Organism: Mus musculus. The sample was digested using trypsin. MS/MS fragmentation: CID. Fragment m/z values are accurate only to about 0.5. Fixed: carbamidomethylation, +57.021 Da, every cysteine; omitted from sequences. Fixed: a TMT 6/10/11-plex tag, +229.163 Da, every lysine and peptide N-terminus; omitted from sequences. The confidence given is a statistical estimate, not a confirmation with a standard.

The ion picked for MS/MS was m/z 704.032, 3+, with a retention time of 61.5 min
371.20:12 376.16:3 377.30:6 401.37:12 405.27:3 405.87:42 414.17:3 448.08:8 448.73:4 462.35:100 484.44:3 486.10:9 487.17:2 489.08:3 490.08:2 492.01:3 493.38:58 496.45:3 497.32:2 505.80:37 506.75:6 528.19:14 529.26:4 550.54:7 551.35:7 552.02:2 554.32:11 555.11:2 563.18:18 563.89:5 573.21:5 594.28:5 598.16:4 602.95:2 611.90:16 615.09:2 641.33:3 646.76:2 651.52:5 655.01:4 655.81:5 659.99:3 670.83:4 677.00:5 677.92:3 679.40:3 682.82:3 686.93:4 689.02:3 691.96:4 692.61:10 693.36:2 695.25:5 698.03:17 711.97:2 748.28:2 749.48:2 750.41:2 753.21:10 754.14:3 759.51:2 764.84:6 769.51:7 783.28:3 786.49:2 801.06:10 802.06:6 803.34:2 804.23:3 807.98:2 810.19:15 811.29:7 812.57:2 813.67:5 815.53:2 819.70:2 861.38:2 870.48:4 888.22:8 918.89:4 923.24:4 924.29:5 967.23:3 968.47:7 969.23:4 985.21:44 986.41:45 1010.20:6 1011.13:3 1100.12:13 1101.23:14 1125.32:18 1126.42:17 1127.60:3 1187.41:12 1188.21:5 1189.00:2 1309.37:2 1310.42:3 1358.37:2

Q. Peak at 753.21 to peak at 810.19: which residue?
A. The interval measures 56.98 and matches glycine (G), residue mass 57.02.

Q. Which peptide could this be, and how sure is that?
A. {"AINPQGLSDPSPMSDPVR": "confident, 99%"}

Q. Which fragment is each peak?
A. b7^2 at 462.35 | y9^2 at 493.38 | y9 at 985.21 | b6^2 at 405.87 | b8^2 at 505.80 | b9^2 at 563.18 | b9 at 1125.32 | precursor-18^3 at 698.03 | b10^2 at 611.90 | b6 at 810.19 | b3 at 528.19 | y10 at 1100.12 | y11 at 1187.41 | y3 at 371.20 | y7^2 at 401.37 | b9-18^2 at 554.32 | b5 at 753.21 | y7 at 801.06 | y4 at 486.10 | y8 at 888.22 | b6+i at 811.29 | y10^2 at 550.54 | y7+i at 802.06 | y5 at 573.21 | b3+i at 529.26 | b7 at 923.24 | b5+i at 754.14 | b2 at 414.17 | y4+i at 487.17 | b11 at 1309.37

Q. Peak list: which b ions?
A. b2, b3, b5, b6, b7, b8, b9, b10 and b11.

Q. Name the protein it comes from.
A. Roundabout homolog 2 (Robo2, Q7TPD3), residues 601 to 618.

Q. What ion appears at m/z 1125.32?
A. The peak at m/z 1125.32 comes from b9, that is, the first 9 residues (AINPQGLSD), charge 1+.